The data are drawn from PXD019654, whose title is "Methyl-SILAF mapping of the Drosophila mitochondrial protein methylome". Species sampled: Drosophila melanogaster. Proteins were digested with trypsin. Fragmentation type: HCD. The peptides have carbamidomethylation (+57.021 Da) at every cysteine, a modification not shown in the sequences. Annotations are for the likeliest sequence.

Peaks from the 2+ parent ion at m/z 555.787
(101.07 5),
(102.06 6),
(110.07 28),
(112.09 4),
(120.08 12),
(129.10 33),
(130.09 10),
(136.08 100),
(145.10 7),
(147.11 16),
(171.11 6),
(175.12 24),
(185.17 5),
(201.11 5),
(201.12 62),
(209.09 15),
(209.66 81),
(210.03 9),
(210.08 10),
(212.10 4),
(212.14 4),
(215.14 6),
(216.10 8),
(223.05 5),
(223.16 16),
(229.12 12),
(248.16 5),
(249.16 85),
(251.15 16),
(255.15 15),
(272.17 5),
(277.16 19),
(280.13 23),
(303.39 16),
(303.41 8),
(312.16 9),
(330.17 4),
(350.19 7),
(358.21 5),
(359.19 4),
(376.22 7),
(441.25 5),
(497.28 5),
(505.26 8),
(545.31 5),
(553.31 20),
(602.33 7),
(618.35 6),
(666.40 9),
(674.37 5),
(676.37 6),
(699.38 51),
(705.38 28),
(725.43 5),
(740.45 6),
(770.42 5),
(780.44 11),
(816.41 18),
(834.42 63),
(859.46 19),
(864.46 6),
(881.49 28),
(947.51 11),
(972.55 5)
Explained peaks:
147.11: y1
248.16: y2
376.22: y3
505.26: y4
618.35: y5
705.38: y6
834.42: y7
947.51: y8
277.16: b2
129.10: y1-H2O
130.09: y1-NH3
358.21: y3-H2O
359.19: y3-NH3
816.41: y7-H2O
249.16: a2
312.16: internal-IES-H2O
330.17: internal-IES
101.07: imm. Q
102.06: imm. E
136.08: imm. Y
Likeliest peptide: YIESLEQTK (probable, 90%)
Modified residues: none; Calculated monoisotopic mass: 1109.5605 Da; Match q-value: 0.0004; Stretches of unproven order: none